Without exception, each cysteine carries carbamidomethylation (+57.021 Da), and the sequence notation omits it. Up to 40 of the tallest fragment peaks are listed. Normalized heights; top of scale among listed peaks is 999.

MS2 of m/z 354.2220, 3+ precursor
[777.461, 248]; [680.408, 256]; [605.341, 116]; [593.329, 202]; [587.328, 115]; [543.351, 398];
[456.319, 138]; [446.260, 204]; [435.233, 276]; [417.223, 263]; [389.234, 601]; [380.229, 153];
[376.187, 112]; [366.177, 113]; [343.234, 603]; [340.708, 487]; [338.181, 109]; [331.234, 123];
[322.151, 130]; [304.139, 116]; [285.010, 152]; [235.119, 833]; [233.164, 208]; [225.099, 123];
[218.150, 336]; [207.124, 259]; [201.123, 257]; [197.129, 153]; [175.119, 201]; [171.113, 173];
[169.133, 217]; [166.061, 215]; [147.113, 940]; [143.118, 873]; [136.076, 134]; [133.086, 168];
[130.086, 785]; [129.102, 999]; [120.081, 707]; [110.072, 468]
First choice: LGLPHSLPVK
Chance of being right: 99%
Mods: none
Formula: C50H85N13O12
Calculated monoisotopic mass: 1059.6441 Da
Mass error: +0.1 ppm
Intensity explained: 76%
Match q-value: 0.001
From protein: Small ribosomal subunit protein uS5 (NCU06047, Q7S503)
Position in protein: 158-167
Taxon: Neurospora crassa
Measured neutral mass: 1059.644 Da
Residues the ladder does not order: L1-G2, P8-V9
Fragment assignments: {"110.072": "Imm-H", "129.102": "y1-H2O", "130.086": "y1-NH3", "143.118": "a2", "147.113": "y1", "169.133": "internal PV-CO", "171.113": "b2", "197.129": "internal PV", "201.123": "internal SL", "207.124": "internal PH-CO", "225.099": "internal HS", "235.119": "internal PH", "304.139": "internal PHS-H2O", "322.151": "internal PHS", "338.181": "internal HSL", "340.708": "y6²⁺", "343.234": "y3", "380.229": "y7-H2O²⁺", "389.234": "y7²⁺", "435.233": "internal LPHS", "456.319": "y4", "543.351": "y5", "587.328": "b6-H2O", "605.341": "b6", "680.408": "y6", "777.461": "y7"}

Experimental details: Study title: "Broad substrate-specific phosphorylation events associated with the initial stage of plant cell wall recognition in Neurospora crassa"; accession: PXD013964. Sample source (organism): Neurospora crassa. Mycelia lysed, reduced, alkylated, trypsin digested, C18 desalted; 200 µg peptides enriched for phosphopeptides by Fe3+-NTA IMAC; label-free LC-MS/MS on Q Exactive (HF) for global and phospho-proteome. Sample details: strain: FGSC 2489; genotype: wild type; medium: Vogel's salts, pre-grown on 2% sucrose; treatment: glucomannodextrins; dose: 2 mM; time: 2 minute. Peptides were produced with trypsin as the protease.